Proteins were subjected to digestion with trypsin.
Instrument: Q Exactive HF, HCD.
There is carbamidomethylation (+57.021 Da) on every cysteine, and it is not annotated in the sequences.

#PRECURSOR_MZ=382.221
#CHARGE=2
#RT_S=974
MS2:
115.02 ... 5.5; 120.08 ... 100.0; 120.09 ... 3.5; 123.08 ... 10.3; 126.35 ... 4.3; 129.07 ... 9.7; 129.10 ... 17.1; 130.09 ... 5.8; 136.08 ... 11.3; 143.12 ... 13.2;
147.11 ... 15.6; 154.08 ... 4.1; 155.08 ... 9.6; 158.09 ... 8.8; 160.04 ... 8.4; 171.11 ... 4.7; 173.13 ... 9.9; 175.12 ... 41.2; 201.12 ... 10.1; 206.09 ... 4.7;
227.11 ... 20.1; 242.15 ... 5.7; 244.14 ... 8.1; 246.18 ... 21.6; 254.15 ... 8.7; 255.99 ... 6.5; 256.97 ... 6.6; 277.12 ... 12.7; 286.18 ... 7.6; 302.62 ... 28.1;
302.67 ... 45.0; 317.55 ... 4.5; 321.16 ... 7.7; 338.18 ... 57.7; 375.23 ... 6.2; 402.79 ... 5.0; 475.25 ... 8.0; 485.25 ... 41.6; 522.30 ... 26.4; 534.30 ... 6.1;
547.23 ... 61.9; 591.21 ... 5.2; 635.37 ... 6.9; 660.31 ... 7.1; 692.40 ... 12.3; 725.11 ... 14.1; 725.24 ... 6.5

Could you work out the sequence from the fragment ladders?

Given a precursor m/z of 382.221 and a charge of 2+, the neutral mass equals 762.427 Da.

From a start of water plus a proton (19.018), the y ions read from the C-terminal end:
y1 147.11: +128.09 = K
y2 246.18: +99.07 = V
y3 375.23: +129.05 = E
y4 522.30: +147.07 = F
y5 635.37: +113.07 = L/I
y6 692.40: +57.03 = G
Subtracting the last y ion from MH+: 71.03 = A

The b ions, taken from the N-terminus, build up from a proton (1.007):
b? 129.07: +128.06 = a gap consistent with Q, or A + G
b? 242.15: +113.08 = L/I

AGLFEVK matches; calculated mass 762.428 Da. Note that the steps do not separate L from I.

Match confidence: confident, 99%
Fragment ions: 120.08: immonium F, 129.07: b2, 129.10: y1-H2O, 130.09: y1-NH3, 147.11: y1, 242.15: b3, 246.18: y2, 375.23: y3, 522.30: y4, 635.37: y5, 692.40: y6